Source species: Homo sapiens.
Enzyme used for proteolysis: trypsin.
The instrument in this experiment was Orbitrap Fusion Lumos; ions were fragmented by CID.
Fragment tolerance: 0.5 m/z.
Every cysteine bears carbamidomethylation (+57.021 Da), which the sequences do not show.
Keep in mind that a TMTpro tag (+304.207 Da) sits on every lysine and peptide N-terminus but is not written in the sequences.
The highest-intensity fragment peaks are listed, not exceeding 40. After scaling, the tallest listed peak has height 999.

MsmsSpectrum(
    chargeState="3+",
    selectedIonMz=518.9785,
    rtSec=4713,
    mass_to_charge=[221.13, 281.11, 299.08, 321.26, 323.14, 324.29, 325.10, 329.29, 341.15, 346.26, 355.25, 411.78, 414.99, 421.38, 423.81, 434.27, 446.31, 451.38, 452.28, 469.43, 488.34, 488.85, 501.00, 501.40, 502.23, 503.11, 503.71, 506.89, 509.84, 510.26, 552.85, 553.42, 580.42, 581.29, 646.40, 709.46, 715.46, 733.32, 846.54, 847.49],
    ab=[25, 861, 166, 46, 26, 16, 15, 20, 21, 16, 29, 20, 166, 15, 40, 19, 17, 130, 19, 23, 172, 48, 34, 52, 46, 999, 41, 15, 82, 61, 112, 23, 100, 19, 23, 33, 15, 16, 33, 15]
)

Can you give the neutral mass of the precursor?
The neutral mass is 1553.914 Da, from (m/z − 1.00728) × 3.

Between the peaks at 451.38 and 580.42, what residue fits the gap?
The residue matching the gap of 129.04 is glutamate (E), residue mass 129.04.

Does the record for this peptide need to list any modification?
Nope.

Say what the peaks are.
451.38	y1 +K
580.42	y2 +E
709.46	y3 +E
355.25	y3^2
646.40	b3 +EVL
846.54	b5 +SL
423.81	b5^2
488.34	b6^2 +E
503.11	y6-H2O^2
414.99	b5-H2O^2
452.28	y1 M+1
581.29	y2 M+1
847.49	b5 M+1

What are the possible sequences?
EVLSLEEK
How sure: 99%

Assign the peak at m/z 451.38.
m/z 451.38 is y1: the last residue (K), charge 1+.

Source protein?
Glutamine--fructose-6-phosphate aminotransferase [isomerizing] 2 (GFPT2, O94808), residues 520 to 527; number of other genes with the same peptide: 1.